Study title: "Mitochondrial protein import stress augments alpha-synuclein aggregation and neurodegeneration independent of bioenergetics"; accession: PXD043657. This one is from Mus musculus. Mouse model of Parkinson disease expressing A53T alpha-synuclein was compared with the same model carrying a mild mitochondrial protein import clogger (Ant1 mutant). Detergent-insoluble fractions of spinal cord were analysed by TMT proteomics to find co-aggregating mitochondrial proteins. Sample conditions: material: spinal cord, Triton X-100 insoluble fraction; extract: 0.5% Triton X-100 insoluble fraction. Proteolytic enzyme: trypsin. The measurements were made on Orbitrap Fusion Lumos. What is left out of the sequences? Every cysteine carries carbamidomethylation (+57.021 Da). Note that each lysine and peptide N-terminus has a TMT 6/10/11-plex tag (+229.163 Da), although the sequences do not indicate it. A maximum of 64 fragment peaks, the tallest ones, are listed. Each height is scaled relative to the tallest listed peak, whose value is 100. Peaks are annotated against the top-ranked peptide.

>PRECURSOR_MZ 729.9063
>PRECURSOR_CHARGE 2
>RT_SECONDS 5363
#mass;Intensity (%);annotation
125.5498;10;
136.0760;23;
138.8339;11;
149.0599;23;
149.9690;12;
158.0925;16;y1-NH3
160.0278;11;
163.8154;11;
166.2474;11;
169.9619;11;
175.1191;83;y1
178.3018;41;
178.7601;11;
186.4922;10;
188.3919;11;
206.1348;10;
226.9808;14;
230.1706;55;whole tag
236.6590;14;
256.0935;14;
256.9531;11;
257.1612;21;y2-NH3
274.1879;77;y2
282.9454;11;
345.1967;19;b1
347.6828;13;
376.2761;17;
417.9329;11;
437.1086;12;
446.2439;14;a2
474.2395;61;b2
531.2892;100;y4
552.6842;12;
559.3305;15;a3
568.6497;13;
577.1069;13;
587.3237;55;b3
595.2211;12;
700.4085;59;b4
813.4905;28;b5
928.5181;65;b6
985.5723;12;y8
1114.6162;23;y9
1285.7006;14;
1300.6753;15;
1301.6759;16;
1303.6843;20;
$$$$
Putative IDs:
1. DELLLDQEVR: 0.99
Molecular formula: C60[13C]4H108N15[15N]O22
Monoisotopic mass: 1457.7929 Da
Mass error: +3.6 ppm
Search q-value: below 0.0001
Protein: 2'-5'-oligoadenylate synthase-like protein 2 (Oasl2, Q9Z2F2)
Species: Mus musculus